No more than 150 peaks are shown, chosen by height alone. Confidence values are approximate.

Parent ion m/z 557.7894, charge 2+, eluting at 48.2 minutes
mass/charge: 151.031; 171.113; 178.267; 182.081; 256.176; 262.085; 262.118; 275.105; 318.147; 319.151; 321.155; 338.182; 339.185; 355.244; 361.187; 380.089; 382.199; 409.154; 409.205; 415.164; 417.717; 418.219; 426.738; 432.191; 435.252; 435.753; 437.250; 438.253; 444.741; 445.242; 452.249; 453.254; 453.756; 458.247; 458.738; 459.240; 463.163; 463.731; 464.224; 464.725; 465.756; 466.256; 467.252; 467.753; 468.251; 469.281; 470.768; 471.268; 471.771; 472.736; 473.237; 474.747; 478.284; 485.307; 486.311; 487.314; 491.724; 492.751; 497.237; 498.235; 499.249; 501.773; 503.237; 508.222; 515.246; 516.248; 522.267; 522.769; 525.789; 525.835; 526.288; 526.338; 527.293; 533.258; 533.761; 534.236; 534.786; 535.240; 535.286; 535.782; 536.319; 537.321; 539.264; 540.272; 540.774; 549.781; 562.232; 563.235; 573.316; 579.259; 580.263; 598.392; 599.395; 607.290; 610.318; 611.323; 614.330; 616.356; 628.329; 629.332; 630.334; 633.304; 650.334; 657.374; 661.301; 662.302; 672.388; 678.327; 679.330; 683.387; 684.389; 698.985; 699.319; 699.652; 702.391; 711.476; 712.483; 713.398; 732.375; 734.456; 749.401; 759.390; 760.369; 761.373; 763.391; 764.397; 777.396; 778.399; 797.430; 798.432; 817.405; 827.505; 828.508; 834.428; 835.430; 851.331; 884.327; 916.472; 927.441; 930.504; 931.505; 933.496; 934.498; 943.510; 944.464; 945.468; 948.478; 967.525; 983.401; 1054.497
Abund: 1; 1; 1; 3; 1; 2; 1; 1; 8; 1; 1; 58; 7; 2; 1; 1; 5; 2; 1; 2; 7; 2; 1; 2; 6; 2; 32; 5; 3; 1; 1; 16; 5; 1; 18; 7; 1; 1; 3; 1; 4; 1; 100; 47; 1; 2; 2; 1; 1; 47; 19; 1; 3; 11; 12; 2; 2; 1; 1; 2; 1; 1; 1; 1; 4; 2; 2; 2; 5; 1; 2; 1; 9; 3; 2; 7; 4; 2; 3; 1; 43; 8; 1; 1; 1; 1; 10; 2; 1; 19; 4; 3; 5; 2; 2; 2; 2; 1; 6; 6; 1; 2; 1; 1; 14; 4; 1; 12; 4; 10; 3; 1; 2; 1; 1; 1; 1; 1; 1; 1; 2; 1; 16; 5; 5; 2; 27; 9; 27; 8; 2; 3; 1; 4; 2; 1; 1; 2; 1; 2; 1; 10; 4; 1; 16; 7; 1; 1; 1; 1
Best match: AVM(ox)NFVVRY (prob. 99%)
Formula: C51H79N13O13S; Monoisotopic mass: 1113.5641 Da; Error: +0.1 ppm; Explained intensity: 75%; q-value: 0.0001; From protein: Multifunctional procollagen lysine hydroxylase and glycosyltransferase LH3 (PLOD3, O60568)
What each peak is: 171.113 [b2], 182.081 [y1], 256.176 [internal VR], 262.085 [internal M(ox)N], 262.118 [internal NF], 318.147 [b3], 319.151 [b3 M+1], 321.155 [y2-NH3], 338.182 [y2], 339.185 [y2 M+1], 355.244 [internal VVR], 361.187 [internal NFV], 409.154 [internal M(ox)NF], 415.164 [b4-NH3], 432.191 [b4], 437.250 [y3], 438.253 [y3 M+1], 458.247 [b8-H2O^2+], 458.738 [b8-NH3^2+], 459.240 [b8-NH3^2+ M+1], 464.224 [y7-NH3^2+], 464.725 [y7-NH3^2+ M+1], 467.252 [b8^2+], 467.753 [b8^2+ M+1], 468.251 [b8^2+ M+2], 472.736 [y7^2+], 473.237 [y7^2+ M+1], 508.222 [internal VM(ox)NF], 522.267 [y8^2+], 522.769 [y8^2+ M+1], 525.789 [precursor-CH4SO^2+], 526.288 [precursor-CH4SO^2+ M+1], 536.319 [y4], 537.321 [y4 M+1], 562.232 [b5-NH3], 563.235 [b5-NH3 M+1], 579.259 [b5], 580.263 [b5 M+1], 614.330 [b6-CH4SO], 650.334 [a6], 661.301 [b6-NH3], 662.302 [b6-NH3 M+1], 678.327 [b6], 679.330 [b6 M+1], 683.387 [y5], 684.389 [y5 M+1], 713.398 [b7-CH4SO], 749.401 [a7], 759.390 [b7-H2O], 760.369 [b7-NH3], 761.373 [b7-NH3 M+1], 777.396 [b7], 778.399 [b7 M+1], 797.430 [y6], 798.432 [y6 M+1], 916.472 [b8-NH3], 927.441 [y7-NH3], 933.496 [b8], 934.498 [b8 M+1], 944.464 [y7], 945.468 [y7 M+1]

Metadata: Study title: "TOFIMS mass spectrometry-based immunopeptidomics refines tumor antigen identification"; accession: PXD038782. The specimen is from Homo sapiens. The sample: extract: HLA ligand immunoaffinity purification; method: Orbitrap Fusion Lumos DDA. Digestion protocol: none (no protease). Tandem mass spectra were obtained by CID.